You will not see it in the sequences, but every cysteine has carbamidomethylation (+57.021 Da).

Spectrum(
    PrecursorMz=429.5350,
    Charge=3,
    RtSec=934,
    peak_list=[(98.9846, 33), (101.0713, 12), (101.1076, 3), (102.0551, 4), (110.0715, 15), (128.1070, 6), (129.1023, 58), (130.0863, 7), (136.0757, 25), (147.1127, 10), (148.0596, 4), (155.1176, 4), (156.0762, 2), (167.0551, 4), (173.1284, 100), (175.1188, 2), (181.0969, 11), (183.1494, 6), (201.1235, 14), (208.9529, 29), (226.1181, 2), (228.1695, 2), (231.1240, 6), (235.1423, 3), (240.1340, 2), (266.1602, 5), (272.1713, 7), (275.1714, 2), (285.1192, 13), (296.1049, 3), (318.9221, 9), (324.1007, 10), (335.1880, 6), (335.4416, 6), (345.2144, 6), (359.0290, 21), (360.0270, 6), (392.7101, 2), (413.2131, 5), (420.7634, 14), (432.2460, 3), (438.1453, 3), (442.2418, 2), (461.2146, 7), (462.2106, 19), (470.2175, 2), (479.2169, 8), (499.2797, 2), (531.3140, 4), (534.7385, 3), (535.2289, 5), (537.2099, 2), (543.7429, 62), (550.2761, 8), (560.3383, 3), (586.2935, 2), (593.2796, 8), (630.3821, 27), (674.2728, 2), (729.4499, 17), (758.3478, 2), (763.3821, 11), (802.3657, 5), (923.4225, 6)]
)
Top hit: TVYCNVHKHE
Estimated probability: 0.99
Chemical formula: C55H83N17O17S | Calculated mass: 1285.5874 Da | Matched intensity: 48% | Bond coverage: 8 of 9 | Taxon: Homo sapiens | Specificity: one end was not made by the enzyme | Order not fixed by the main ion series: N5-V6
Marked peaks: {"immonium K": 101.1076, "immonium E": 102.0551, "immonium H": 110.0715, "immonium Y": 136.0757, "y1": 148.0596, "a2": 173.1284, "b2": 201.1235, "HK internal": 266.1602, "y2": 285.1192, "YC-CO internal": 296.1049, "YC internal": 324.1007, "y3": 413.2131, "YCN internal": 438.1453, "y7++": 462.2106, "y8-H2O++": 534.7385, "y8-NH3++": 535.2289, "VYCN internal": 537.2099, "y8++": 543.7429, "y4": 550.2761, "y9++": 593.2796, "y6": 763.3821, "y7": 923.4225}

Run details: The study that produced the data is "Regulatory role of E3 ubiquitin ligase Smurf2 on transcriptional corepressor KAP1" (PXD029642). The sample material stems from Homo sapiens. Sample details: strain: HEK293T; material: cells; genotype: FLAG-KAP1 overexpression. enzyme=trypsin. Acquisition details: instrument Q Exactive, fragmentation HCD.